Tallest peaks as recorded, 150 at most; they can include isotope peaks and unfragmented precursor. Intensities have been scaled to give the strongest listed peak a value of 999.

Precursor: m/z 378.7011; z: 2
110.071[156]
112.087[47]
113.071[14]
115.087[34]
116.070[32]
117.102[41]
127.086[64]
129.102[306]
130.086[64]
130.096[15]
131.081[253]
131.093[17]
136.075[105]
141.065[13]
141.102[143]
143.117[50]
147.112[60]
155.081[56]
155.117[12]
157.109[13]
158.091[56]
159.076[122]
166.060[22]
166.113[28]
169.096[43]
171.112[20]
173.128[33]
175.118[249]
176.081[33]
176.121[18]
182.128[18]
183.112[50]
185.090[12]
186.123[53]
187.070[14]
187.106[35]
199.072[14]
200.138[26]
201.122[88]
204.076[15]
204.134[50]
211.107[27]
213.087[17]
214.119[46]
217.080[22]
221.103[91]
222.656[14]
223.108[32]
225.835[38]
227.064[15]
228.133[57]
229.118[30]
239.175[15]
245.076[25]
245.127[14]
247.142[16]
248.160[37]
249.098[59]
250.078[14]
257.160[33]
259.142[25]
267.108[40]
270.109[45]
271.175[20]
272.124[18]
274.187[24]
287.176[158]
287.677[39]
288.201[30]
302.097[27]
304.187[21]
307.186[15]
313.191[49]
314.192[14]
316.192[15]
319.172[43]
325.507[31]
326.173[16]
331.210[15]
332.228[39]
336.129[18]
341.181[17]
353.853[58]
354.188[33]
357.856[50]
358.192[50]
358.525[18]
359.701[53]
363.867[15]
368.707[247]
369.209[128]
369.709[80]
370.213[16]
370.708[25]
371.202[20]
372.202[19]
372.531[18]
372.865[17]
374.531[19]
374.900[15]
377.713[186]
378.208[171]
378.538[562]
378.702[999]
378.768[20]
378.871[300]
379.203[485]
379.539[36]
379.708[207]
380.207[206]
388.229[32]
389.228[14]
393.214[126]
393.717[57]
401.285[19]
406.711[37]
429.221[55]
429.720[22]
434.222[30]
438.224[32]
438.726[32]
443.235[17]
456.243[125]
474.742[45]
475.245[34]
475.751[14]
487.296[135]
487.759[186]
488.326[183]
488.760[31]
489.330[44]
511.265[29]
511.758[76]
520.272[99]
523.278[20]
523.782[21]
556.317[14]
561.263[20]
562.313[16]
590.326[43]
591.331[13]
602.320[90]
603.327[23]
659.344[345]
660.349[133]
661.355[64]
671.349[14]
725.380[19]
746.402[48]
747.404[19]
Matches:
#1 PGDVNVR 99%
Modified residues: none
Formula: C31H53N11O11
Cleavages seen: 6 of 6
From protein: SWI/SNF-related matrix-associated actin-dependent regulator of chromatin subfamily D member 1 (SMARCD1, Q96GM5)
Protein positions: 275-281
Taxon: Homo sapiens
Observed mass: 755.388 Da
Peak assignments:
y1 +R	175.12
y2 +V	274.19
y3 +N	388.23
y4 +V	487.30
y5 +D	602.32
y6 +G	659.34
b2 +PG	155.08
b3 +D	270.11
y1-H2O	157.11
y1-NH3	158.09
y2-NH3	257.16
y3-NH3	371.20
a2	127.09
p++	378.70
R-NH3 immonium	112.09
y1 iso1	176.12
p++ iso1	379.20
p++ iso2	379.71
y5 iso1	603.33
y6 iso1	660.35
y6 iso2	661.36

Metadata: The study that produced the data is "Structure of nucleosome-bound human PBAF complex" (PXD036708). The sample material stems from Homo sapiens. Sample conditions: strain: Expi293F; material: purified recombinant PBAF complex bound to acetylated nucleosome; treatment: DSS cross-linking with ADP-BeF3. The digesting enzyme was trypsin. MS2 spectra: HCD, acquired on Q Exactive.